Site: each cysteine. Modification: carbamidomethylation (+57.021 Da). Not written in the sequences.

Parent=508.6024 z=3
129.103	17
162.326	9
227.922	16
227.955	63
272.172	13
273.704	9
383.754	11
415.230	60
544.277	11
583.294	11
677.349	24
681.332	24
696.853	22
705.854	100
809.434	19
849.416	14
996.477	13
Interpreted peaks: 415.23 (y(5)); 544.28 (y(6) +Q[Deamidated]); 681.33 (y(7) +H); 809.43 (y(8) +K); 583.29 (y(11)++ +ENL); 677.35 (y(13)++ +ST); 705.85 (y(14)++ +G); 129.10 (y(1)-H2O); 696.85 (y(14)-H2O++)
Putative peptide: IGSTENLKHQ[Deamidated]PGGGK
Reliability: fairly high
Not ruled out: none close
Modifications: deamidation on Q10
Chemical formula: C64H106N20O23
Calculated monoisotopic mass: 1522.7740 Da
Explained intensity: 66%
Cleavages seen: 7 of 14
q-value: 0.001
Observed mass: 1522.785 Da
Residues whose order the peaks leave open: S3-T4, E5-L7, P11-K15

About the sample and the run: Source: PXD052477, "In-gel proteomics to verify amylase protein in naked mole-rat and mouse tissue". Organisms in this study: Mus musculus and Heterocephalus glaber. Sample conditions: extract: in-gel tryptic digest. The proteins were cleaved with trypsin. Mass spectrometer: Orbitrap Exploris 480. Fragmentation method: HCD.